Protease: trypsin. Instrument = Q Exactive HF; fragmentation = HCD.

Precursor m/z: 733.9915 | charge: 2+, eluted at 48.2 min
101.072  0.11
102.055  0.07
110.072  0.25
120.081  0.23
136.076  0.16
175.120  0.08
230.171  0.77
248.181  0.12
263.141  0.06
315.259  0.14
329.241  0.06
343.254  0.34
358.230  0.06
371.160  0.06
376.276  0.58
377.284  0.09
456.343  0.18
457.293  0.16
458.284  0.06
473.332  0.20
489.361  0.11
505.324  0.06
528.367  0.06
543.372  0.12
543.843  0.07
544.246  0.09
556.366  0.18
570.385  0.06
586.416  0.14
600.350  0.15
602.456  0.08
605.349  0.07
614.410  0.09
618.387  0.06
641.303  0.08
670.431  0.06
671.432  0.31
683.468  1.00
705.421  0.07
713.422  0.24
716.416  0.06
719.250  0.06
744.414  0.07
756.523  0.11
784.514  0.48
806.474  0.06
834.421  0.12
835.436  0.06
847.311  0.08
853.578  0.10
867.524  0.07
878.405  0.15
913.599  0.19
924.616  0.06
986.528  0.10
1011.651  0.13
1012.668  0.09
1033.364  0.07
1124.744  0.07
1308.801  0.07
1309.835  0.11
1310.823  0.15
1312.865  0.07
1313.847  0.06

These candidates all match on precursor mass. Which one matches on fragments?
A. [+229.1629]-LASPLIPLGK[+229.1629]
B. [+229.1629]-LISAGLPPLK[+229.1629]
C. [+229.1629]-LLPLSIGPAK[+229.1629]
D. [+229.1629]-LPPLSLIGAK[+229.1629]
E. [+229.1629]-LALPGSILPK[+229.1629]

B ([+229.1629]-LISAGLPPLK[+229.1629]). Ion types: b and y; matched: 4 for A, 14 for B, 5 for C, 3 for D and 5 for E.

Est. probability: 0.99
Fragment matches:
| m/z | ion |
|---|---|
| 230.17 | cleaved tag |
| 315.26 | a1+ |
| 343.25 | b1+ |
| 376.28 | y1+ |
| 456.34 | b2+ |
| 489.36 | y2+ |
| 543.37 | b3+ |
| 586.42 | y3+ |
| 614.41 | b4+ |
| 671.43 | b5+ |
| 683.47 | y4+ |
| 756.52 | a6+ |
| 784.51 | b6+ |
| 853.58 | y6+ |
| 924.62 | y7+ |
| 1011.65 | y8+ |
| 1124.74 | y9+ |